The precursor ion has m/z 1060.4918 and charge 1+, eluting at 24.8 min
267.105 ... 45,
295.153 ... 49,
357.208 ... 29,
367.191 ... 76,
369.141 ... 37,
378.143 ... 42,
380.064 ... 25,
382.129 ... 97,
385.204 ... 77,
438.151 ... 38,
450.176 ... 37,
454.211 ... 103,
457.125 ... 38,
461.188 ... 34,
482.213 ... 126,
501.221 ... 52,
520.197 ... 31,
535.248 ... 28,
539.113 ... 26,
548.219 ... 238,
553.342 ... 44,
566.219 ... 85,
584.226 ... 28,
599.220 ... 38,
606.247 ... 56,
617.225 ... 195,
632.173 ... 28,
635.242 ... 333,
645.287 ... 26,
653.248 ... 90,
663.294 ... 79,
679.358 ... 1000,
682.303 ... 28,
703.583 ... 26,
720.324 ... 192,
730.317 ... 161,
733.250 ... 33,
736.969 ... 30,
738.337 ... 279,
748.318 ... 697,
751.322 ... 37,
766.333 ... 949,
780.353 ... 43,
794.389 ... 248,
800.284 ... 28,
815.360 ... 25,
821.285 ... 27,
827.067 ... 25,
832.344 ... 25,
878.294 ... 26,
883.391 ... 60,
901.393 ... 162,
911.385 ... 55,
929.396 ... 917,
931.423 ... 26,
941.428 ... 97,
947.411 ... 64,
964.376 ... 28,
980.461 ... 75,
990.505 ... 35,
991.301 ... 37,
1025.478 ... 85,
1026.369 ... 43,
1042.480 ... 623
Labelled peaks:
m/z 267.11: b2
m/z 382.13: b3
m/z 385.20: int PSSI
m/z 461.19: b4-H2O
m/z 548.22: b5-H2O
m/z 566.22: b5
m/z 635.24: b6-H2O
m/z 653.25: b6
m/z 679.36: y6
m/z 738.34: a7
m/z 748.32: b7-H2O
m/z 766.33: b7
m/z 794.39: y7
m/z 901.39: a8
m/z 911.39: b8-H2O
m/z 929.40: b8
m/z 931.42: y8
m/z 1042.48: prec-H2O
Assignment: EHDPSSIYL
Reliability: 99%
Modifications: none | Calculated mass: 1059.4873 Da | Backbone bonds with an ion: 7 of 8 | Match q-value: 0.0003 | Protein match: HEAT repeat-containing protein 5B (HEATR5B, Q9P2D3) | Protein positions: 754-762 | Species: Homo sapiens | Measured neutral mass: 1059.485 Da | Order not shown by the fragments: P4-S5

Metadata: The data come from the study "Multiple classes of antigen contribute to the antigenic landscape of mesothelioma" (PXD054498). The sample comes from Homo sapiens. The sample: material: pleural effusion cells; clinical group: epithelioid malignant pleural mesothelioma; extract: HLA class I peptides (W6/32 immunoprecipitation). Enzyme field: none; sample not digested. Which instrument? Bruker Daltonics timsTOF series.